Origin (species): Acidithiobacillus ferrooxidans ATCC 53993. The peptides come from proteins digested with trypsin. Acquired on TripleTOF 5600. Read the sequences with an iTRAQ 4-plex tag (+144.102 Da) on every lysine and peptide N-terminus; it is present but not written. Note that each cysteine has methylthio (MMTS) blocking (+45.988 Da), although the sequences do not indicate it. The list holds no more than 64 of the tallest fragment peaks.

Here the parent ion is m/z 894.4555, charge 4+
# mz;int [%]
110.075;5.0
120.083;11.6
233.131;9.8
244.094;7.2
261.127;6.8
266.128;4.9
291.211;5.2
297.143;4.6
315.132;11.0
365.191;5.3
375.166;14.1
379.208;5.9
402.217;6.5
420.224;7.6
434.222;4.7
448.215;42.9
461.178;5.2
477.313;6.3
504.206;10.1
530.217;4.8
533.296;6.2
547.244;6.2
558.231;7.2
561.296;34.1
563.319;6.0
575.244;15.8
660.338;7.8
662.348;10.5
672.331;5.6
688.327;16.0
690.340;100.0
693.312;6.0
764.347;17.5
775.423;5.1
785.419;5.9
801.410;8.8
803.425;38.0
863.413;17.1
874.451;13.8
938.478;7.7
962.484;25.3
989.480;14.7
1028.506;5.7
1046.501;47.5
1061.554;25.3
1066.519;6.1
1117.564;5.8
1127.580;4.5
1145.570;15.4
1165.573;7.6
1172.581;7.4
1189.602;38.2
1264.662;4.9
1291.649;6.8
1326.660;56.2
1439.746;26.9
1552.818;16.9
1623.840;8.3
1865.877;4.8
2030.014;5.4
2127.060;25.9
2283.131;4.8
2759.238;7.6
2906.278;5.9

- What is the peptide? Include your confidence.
  1. SSEIEIADGVFGVPYNEALLHQVVVAQMAGMR [near certain, 99%]

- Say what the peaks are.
  y4 at 434.222, y6 at 693.312, y7 at 764.347, y8 at 863.413, y9 at 962.484, y10 at 1061.554, y11 at 1189.602, y12 at 1326.660, y13 at 1439.746, y14 at 1552.818, y15 at 1623.840, y18 at 2030.014, y19 at 2127.060, y21 at 2283.131, b3 at 448.215, b4 at 561.296, b5 at 690.340, b6 at 803.425, b7 at 874.451, b8 at 989.480, b9 at 1046.501, b10 at 1145.570, y11-NH3 at 1172.581, b5-H2O at 672.331, b6-H2O at 785.419, b9-H2O at 1028.506, b10-H2O at 1127.580, a3 at 420.224, a4 at 533.296, a6 at 775.423, int HQV at 365.191, int LHQ at 379.208, int PYNE at 504.206, int PYNEA at 575.244, int PYNEAL at 688.327